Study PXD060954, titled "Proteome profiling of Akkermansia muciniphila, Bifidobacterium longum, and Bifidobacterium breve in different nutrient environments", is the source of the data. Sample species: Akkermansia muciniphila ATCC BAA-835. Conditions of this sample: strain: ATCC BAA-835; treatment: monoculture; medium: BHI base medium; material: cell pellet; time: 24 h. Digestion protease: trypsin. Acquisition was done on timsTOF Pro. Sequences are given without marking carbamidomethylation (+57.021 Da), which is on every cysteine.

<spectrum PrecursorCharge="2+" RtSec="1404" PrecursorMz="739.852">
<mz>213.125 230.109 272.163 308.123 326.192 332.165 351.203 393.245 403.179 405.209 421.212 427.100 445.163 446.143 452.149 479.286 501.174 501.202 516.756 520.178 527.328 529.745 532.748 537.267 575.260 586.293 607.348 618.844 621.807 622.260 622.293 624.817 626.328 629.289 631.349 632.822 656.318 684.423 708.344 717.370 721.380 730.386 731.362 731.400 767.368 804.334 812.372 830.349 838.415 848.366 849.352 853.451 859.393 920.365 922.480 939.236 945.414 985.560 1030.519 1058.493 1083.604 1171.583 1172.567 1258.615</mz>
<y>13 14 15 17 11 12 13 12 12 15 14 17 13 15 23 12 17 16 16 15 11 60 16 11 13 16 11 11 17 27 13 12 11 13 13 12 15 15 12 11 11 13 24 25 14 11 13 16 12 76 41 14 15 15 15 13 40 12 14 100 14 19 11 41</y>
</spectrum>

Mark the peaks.
1058.493 b(10), 848.366 b(8), 1258.615 b(12), 945.414 b(9), 622.260 b(6), 1171.583 b(11), 308.123 y(3), 830.349 b(8)-H2O, 405.209 b(4), 421.212 y(4), 631.349 y(6)

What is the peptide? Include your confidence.
1. LGYACGPEPLISAM (99%)

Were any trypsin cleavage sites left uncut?
No, none.

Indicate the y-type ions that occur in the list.
y3, y4 and y6.

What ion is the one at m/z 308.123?
You are looking at y(3) at m/z 308.123, which corresponds to the last 3 residues (SAM), charge 1+.

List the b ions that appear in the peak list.
b4, b6, b8, b9, b10, b11 and b12.